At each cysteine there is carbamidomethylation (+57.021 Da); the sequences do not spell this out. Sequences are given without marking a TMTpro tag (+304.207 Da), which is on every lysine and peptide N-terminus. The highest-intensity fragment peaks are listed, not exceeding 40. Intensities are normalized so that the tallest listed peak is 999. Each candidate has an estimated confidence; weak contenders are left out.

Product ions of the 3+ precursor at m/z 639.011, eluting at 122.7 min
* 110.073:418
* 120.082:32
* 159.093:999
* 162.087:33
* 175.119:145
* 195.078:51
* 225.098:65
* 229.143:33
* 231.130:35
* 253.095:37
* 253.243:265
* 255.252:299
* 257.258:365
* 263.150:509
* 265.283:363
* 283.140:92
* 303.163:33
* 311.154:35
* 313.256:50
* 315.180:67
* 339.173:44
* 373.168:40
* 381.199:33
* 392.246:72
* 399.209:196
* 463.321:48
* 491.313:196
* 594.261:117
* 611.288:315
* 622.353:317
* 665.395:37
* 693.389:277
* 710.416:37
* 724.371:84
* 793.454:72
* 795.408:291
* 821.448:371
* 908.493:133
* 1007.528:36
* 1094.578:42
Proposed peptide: SVMAQWLAIPDHSR
Est. probability: 99%
Modified residues: only the fixed ones
Monoisotopic mass: 1914.0106 Da
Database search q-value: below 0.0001
Residues whose order the peaks leave open: P10-D11, H12-S13
Ion assignments:
110.073	immonium H
159.093	immonium W
175.119	y1
225.098	HS internal
381.199	y3-H2O
392.246	b1
399.209	y3
463.321	a2
491.313	b2
594.261	y5-NH3
611.288	y5
622.353	b3
665.395	a4
693.389	b4
724.371	y6
793.454	a5
795.408	y7
821.448	b5
908.493	y8
1007.528	b6
1094.578	y9

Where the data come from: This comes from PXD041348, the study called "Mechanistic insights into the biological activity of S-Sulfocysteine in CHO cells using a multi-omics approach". The origin of the sample is Cricetulus griseus. Conditions of this sample: run type: fraction series; strain: CHO-K1 GS; material: cells; extract: tryptic peptides, high pH reversed-phase fraction; fraction: fraction 4. Proteolysis was carried out with trypsin. MS used: timsTOF Pro.